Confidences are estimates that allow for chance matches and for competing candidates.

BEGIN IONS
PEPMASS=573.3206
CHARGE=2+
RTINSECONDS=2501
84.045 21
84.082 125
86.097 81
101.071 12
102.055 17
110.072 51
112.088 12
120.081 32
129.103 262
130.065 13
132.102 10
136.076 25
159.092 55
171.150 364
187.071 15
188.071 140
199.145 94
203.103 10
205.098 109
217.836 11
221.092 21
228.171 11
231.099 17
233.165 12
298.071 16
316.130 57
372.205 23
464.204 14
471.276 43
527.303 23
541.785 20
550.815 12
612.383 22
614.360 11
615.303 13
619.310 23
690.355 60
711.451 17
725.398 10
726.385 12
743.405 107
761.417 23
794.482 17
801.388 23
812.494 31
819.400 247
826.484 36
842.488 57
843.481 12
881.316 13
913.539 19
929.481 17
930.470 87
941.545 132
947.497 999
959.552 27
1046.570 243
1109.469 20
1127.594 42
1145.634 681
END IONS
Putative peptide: VVKERVTEW
Posterior probability: 99%
Modifications: none
Monoisotopic mass: 1144.6241 Da
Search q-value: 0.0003
From protein: Serine/threonine-protein kinase pim-3 (PIM3, Q86V86)
Position in protein: 71-79
Species: Homo sapiens
Labelled peaks: 205.098: y1 | 690.355: y5 | 819.400: y6 | 947.497: y7 | 1046.570: y8 | 199.145: b2 | 612.383: b5 | 711.451: b6 | 812.494: b7 | 941.545: b8 | 471.276: b8^2 | 316.130: y2-18 | 801.388: y6-18 | 929.481: y7-18 | 930.470: y7-17 | 794.482: b7-18 | 171.150: a2 | 1145.634: prec | 203.103: internal-TE-28 | 228.171: internal-VK | 231.099: internal-TE | 84.045: immonium E-18 | 84.082: immonium K-17 | 102.055: immonium E | 112.088: immonium R-17 | 159.092: immonium W

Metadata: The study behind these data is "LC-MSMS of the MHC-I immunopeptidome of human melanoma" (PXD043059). Species: Homo sapiens. Sample details: extract: MHC class I immunoprecipitated peptides. There was no protease digestion in this experiment. Recorded on orbitrap.